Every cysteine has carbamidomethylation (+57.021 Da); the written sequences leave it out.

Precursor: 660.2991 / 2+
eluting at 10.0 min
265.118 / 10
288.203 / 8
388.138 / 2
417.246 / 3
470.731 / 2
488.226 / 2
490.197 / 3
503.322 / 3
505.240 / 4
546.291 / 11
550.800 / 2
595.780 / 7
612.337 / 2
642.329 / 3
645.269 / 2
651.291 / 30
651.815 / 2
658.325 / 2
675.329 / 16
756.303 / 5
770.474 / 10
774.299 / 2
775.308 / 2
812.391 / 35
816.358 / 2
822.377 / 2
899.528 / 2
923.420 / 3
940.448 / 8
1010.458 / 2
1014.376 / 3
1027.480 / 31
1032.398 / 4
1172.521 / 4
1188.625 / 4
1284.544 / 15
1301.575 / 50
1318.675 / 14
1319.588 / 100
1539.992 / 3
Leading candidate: EYSQHEEEIR (99%)
Mods: none; Monoisotopic mass: 1318.5790 Da; Bond coverage: 8 of 9; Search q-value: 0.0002; Source protein: AAA+ ATPase domain-containing protein (BJG266_LOCUS4479, A0A813XA20)
Ions assigned:
265.12: a2
288.20: y2
388.14: int(EEE)
417.25: y3
470.73: y7^2+
490.20: b4-H2O
505.24: y8-H2O^2+
546.29: y4
595.78: y9^2+
645.27: b5
651.29: precursor-H2O^2+
675.33: y5
756.30: b6-H2O
774.30: b6
812.39: y6
923.42: y7-NH3
940.45: y7
1010.46: y8-NH3
1014.38: b8-H2O
1027.48: y8
1032.40: b8
1172.52: y9-H2O
1319.59: precursor

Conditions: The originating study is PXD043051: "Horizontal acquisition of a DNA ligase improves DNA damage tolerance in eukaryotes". Taxonomy: Adineta vaga. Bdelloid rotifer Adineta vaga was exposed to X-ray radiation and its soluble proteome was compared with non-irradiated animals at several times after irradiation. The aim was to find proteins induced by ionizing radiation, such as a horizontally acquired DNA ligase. Recorded for this sample: material: whole animal soluble protein extract. Enzymatic digestion was performed using trypsin. Note that the instrument was timsTOF Pro.